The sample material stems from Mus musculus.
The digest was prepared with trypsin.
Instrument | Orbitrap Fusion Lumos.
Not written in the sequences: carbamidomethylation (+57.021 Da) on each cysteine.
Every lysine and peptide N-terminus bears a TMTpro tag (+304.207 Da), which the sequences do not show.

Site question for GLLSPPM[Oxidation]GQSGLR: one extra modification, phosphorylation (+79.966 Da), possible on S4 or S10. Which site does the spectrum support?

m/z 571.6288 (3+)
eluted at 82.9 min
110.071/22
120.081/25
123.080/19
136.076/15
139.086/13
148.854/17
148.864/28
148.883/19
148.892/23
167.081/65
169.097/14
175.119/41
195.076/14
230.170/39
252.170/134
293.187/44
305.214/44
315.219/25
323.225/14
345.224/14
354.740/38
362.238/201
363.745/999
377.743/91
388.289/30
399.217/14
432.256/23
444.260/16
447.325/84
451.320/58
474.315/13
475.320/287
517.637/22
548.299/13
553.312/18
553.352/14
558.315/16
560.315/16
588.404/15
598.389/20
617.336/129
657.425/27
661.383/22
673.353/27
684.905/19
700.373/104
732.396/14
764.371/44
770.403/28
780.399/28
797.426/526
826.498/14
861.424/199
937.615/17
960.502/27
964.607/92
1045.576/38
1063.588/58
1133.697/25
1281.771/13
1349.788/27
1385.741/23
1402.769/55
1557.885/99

GLLS[Phospho]PPM[Oxidation]GQSGLR, with S4 as the site. Evidence: y6 at 617.336, y7 at 764.371 and y8 at 861.424. Fits S4. Does not fit S10.

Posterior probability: 99%
Matched peaks: 175.119 -> y1, 305.214 -> cleaved tag, 345.224 -> y3, 362.238 -> b1, 432.256 -> y4, 447.325 -> a2, 475.320 -> b2, 560.315 -> y5, 588.404 -> b3, 617.336 -> y6, 657.425 -> b4-H3PO4, 700.373 -> y7-CH4SO, 764.371 -> y7, 797.426 -> y8-CH4SO, 861.424 -> y8